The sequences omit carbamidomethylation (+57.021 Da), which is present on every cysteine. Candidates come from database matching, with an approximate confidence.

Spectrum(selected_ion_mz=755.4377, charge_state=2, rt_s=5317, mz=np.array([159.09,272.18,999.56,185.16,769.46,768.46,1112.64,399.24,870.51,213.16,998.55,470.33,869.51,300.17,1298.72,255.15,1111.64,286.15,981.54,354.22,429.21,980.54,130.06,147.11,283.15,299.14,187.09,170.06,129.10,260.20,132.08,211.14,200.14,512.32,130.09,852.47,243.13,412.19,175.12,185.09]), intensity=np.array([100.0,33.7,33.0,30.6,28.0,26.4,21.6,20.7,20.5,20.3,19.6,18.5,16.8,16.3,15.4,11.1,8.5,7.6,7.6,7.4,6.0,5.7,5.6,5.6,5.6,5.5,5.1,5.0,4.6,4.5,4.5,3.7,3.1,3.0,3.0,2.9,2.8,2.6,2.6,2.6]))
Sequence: IVWLETPSNPLLK (99%)
Modified residues: none | Molecular formula: C72H116N16O19 | Error: +0.4 ppm | Explained intensity: 67% | Bond coverage: 8 of 12 | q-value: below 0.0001 | Neutral mass: 1508.861 Da
Labelled peaks: 129.10 is y1-H2O | 130.09 is y1-NH3 | 147.11 is y1 | 159.09 is imm W | 185.09 is PS internal | 185.16 is a2 | 211.14 is PL internal | 213.16 is b2 | 243.13 is LE internal | 260.20 is y2 | 272.18 is WL-CO internal | 286.15 is VW internal | 299.14 is PSN internal | 300.17 is WL internal | 399.24 is b3 | 429.21 is WLE internal | 470.33 is y4 | 512.32 is b4 | 768.46 is y7 | 869.51 is y8 | 980.54 is y9-H2O | 998.55 is y9 | 1111.64 is y10

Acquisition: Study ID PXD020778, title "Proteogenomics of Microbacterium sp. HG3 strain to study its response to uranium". The sample under study is from Microbacterium sp. Recorded for this sample: strain: HG3. Proteolytic enzyme: trypsin. Instrument = Q Exactive HF.